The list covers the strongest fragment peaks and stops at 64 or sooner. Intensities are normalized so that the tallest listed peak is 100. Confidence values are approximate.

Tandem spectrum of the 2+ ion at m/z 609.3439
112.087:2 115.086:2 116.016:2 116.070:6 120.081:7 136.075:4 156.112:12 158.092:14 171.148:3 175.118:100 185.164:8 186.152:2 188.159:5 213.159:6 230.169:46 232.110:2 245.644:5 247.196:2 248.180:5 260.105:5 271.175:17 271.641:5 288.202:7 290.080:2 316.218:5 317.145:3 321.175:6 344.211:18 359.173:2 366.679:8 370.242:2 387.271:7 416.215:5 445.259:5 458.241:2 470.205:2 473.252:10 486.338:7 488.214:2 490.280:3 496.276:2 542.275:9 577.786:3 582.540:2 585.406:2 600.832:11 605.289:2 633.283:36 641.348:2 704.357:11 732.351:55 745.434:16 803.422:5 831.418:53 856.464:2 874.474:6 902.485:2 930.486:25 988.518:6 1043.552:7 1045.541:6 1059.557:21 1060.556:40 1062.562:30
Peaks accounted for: 175.118 y1, 288.202 y2, 387.271 y3, 486.338 y4, 585.406 y5, 745.434 y6, 874.474 y7, 344.211 b1, 473.252 b2, 633.283 b3, 732.351 b4, 831.418 b5, 930.486 b6, 158.092 y1-NH3, 271.175 y2-NH3, 370.242 y3-NH3, 856.464 y7-H2O, 316.218 a1, 445.259 a2, 605.289 a3, 704.357 a4, 803.422 a5, 902.485 a6, 600.832 precursor-NH3 2+, 185.164 internal-VI-CO, 213.159 internal-VI, 232.110 internal-C(+57.02)V-CO, 260.105 internal-C(+57.02)V, 290.080 internal-EC(+57.02), 359.173 internal-C(+57.02)VV, 458.241 internal-C(+57.02)VVV, 488.214 internal-EC(+57.02)VV, 112.087 imm(R-NH3), 230.169 whole tag
Candidates, best first:
- (+229.16)-NEC(+57.02)VVVIR - 0.99
Modifications: a TMT 6/10/11-plex tag on the N-terminus and carbamidomethylation on C3; Calculated mass: 1216.6801 Da; Error: -5.6 ppm; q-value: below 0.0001; Organism: Mus musculus; Observed mass: 1216.673 Da

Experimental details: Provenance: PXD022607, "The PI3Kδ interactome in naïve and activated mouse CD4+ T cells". Sample: Mus musculus. The sample: material: CD4+ T cell blasts; extract: streptavidin affinity purification; mixed: p110δ-AviTag vs control pull-down, unstimulated vs TCR-stimulated. Enzyme used for proteolysis: trypsin. Fragment spectra were generated by HCD and measured on Q Exactive Plus.